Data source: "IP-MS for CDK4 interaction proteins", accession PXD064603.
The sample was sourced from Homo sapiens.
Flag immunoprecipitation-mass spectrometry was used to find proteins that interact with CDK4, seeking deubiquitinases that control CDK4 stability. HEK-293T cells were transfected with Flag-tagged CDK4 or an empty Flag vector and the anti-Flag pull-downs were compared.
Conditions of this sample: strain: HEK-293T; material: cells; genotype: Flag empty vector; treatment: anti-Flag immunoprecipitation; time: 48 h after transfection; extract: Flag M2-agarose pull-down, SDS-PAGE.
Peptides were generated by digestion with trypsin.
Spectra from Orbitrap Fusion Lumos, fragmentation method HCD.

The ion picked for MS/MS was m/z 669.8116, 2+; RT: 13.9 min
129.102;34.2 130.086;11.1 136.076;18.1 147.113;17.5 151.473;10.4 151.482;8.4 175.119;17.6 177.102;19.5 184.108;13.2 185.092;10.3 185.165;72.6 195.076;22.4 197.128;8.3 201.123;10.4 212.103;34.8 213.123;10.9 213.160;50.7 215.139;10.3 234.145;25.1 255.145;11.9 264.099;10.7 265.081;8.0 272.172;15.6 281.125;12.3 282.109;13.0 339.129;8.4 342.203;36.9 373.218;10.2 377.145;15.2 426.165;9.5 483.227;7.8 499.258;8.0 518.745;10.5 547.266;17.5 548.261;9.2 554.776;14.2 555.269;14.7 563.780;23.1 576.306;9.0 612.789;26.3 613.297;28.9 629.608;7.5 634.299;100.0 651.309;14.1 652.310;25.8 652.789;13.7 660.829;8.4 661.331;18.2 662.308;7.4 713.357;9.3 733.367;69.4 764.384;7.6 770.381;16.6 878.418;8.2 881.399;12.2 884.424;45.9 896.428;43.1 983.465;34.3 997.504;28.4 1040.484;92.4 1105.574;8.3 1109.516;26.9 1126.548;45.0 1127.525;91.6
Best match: NPSGSYVSC[Propionamide]TPR
Match confidence: strong
PTMs: propionamide on C9
Chemical formula: C55H87N17O20S
Calculated monoisotopic mass: 1337.6034 Da
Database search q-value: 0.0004
Protein match: Disintegrin and metalloproteinase domain-containing protein 15 (ADAM15, Q13444)
Position in protein: 563-574
Species: Homo sapiens
Precursor neutral mass: 1337.609 Da
Peak labels: 175.119 = y1, 272.172 = y2, 373.218 = y3, 547.266 = y4, 634.299 = y5, 733.367 = y6, 896.428 = y7, 983.465 = y8, 1040.484 = y9, 1127.525 = y10, 612.789 = y11++, 212.103 = b2, 255.145 = y2-NH3, 878.418 = y7-H2O, 483.227 = y8-H2O++, 1109.516 = y10-H2O, 195.076 = b2-NH3, 281.125 = b3-H2O, 282.109 = b3-NH3, 339.129 = b4-NH3, 426.165 = b5-NH3, 184.108 = a2, 185.092 = int. PS, 136.076 = imm(Y)